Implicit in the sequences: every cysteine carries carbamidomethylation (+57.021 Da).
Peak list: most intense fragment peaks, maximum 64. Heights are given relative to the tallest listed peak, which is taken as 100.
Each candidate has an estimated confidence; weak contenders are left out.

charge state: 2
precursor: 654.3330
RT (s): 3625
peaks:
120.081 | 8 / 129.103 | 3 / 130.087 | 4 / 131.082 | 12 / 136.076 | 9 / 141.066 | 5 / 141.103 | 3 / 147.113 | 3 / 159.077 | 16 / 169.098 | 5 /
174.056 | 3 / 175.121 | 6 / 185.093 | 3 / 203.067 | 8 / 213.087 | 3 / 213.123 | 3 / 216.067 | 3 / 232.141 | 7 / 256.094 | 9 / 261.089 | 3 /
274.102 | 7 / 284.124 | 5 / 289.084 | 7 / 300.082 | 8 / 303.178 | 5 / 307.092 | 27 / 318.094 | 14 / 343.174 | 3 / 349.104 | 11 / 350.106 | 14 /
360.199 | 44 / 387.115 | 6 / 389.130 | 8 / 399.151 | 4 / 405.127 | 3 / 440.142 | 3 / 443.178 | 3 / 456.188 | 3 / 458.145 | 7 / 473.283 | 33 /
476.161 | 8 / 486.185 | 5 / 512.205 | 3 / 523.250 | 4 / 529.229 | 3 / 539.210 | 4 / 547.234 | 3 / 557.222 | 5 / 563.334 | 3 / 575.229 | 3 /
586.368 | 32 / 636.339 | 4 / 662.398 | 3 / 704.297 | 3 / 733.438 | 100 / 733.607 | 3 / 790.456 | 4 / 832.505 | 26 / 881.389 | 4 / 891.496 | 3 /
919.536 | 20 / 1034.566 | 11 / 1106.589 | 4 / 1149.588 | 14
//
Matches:
#1 ASDDSVFLLGAGR | 0.99
Modified residues: none; Elemental formula: C56H90N16O20; Calculated monoisotopic mass: 1306.6517 Da; Mass error: -0.2 ppm; Intensity explained: 70%; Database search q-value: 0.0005; Protein: Neutral ceramidase (AO090001000449, Q2UN98); Location: 50-62; Species: Aspergillus oryzae
Matched peaks: y1 at 175.121, y2 at 232.141, y3 at 303.178, y4 at 360.199, y5 at 473.283, y6 at 586.368, y7 at 733.438, y8 at 832.505, y9 at 919.536, y10 at 1034.566, y11 at 1149.588, b2 at 159.077, b3 at 274.102, b4 at 389.130, b5 at 476.161, b6 at 575.229, y4-NH3 at 343.174, b2-H2O at 141.066, b3-H2O at 256.094, b6-H2O at 557.222, b7-H2O at 704.297, a2 at 131.082, a6 at 547.234, internal SD at 203.067, internal SDD-H2O at 300.082, internal SDD at 318.094, internal SDDS at 405.127, immonium F at 120.081

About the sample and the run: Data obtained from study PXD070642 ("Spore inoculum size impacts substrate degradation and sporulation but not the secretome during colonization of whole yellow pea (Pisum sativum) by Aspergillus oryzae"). The study's record names Lathyrus oleraceus and Aspergillus oryzae RIB40. The sample: material: aqueous extract of colonized pea; time: 7 days; medium: whole yellow pea (solid-state fermentation). Cleaved with trypsin. MS used: Orbitrap Exploris 480.